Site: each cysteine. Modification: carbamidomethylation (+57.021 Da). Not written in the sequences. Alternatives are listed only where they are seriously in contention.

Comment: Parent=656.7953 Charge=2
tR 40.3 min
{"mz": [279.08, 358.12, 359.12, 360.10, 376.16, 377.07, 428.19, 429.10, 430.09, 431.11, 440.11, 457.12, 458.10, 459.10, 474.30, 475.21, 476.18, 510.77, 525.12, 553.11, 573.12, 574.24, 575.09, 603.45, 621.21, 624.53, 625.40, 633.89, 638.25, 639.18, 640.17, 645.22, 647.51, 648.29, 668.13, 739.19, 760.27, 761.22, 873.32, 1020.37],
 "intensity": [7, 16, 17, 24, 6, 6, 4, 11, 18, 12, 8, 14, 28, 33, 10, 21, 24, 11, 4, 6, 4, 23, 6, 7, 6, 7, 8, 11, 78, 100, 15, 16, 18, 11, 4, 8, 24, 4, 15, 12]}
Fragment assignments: y8-H2O++ (428.19) | b3+ (440.11) | y4+ (459.10) | y9++ (510.77) | a4+ (525.12) | b4+ (553.11) | y5+ (574.24) | y5+ iso1 (575.09) | y6+ (645.22) | parent-H2O++ (647.51) | b5+ (668.13) | b6+ (739.19) | y7+ (760.27) | y7+ iso1 (761.22) | y8+ (873.32) | y9+ (1020.37)
Call: YEM[Oxidation]IDAN[Deamidated]GNLR
Match probability: 95%
Chemical formula: C54H85N15O21S
Calculated mass: 1311.5765 Da
Share of listed intensity explained: 30%
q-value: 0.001
Protein: 1,4-alpha-glucan branching enzyme GlgB (glgB, Q8X6X6)
Species: Escherichia coli
Precursor neutral mass: 1311.576 Da
Order taken from the database: Y1-E2, G8-R11

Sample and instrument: The analysed material came from Escherichia coli. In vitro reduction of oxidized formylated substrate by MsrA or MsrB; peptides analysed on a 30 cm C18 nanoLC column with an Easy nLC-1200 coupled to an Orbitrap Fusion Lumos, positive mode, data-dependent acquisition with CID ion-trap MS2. For digestion, trypsin was used. Fragmentation used: CID. MS2 resolution: low (0.5 m/z tolerance).